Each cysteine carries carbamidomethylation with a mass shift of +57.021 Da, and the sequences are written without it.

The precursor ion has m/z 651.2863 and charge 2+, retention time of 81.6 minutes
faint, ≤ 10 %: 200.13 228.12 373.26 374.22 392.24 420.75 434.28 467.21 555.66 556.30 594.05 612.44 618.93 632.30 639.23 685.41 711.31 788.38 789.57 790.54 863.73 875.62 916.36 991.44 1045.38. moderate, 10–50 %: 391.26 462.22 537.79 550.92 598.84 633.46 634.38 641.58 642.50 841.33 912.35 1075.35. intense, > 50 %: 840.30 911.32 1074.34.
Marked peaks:
y3: 467.21
y6: 840.30
y6 2+: 420.75
y7: 911.32
y8: 1074.34
y8 2+: 537.79
b2: 228.12
b3: 391.26
b4: 462.22
b3-H2O: 373.26
a2: 200.13
a4: 434.28
parent-H2O 2+: 642.50
b3 iso1: 392.24
y6 iso1: 841.33
y7 iso1: 912.35
y8 iso1: 1075.35
Potential peptides:
* NLYAPFECCK: 99%
Modifications: only the fixed ones; Theoretical neutral mass: 1300.5580 Da; Error: +0.0 ppm; Residues whose order the peaks leave open: N1-L2, P5-E7, C8-K10

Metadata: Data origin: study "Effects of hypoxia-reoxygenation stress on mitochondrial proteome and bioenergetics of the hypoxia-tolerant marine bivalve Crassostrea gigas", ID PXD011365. This one is from Magallana gigas. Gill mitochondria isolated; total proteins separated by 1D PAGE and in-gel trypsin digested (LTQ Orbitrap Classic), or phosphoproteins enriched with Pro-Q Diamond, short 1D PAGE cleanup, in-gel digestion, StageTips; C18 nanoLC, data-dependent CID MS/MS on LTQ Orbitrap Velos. Digestion: trypsin. Spectra were acquired by CID fragmentation. The fragment scans are low resolution (about ±0.5 m/z).